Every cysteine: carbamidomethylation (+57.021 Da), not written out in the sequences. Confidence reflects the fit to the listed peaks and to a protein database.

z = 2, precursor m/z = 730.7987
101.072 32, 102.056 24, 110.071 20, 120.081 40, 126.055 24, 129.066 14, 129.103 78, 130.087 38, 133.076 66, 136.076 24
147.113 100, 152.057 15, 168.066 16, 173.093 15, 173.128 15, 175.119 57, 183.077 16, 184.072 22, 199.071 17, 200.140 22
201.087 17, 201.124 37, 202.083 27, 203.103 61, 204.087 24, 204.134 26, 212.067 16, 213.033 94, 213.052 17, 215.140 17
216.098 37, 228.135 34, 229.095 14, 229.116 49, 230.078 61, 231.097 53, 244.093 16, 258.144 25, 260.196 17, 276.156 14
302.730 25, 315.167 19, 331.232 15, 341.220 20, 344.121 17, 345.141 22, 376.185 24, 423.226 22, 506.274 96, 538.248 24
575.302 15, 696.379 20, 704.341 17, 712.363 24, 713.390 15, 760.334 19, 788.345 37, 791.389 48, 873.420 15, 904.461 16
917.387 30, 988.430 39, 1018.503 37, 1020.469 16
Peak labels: [(147.113, "y1"), (276.156, "y2"), (423.226, "y3"), (538.248, "y4"), (788.345, "y6"), (917.387, "y7"), (988.430, "y8"), (230.078, "b2"), (344.121, "b3"), (129.103, "y1-H2O"), (130.087, "y1-NH3"), (258.144, "y2-H2O"), (212.067, "b2-H2O"), (213.052, "b2-NH3"), (202.083, "a2"), (102.056, "immonium E"), (120.081, "immonium F"), (136.076, "immonium Y")]
Possible identities:
- NDNEAESYDFEK (99%)
Modifications: none
Elemental formula: C61H85N15O27
Precursor mass error: +6.1 ppm
Explained intensity: 33%
Backbone bonds with an ion: 9 of 11
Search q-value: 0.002
Protein: Vesicle transport protein USE1 (Y110A7A.11, Q9N598)

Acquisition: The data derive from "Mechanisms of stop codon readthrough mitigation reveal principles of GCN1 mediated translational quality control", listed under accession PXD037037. Species in the dataset: Caenorhabditis elegans and Homo sapiens. Proteolysis was carried out with trypsin. The spectra come from Q Exactive HF, and fragmentation was by HCD.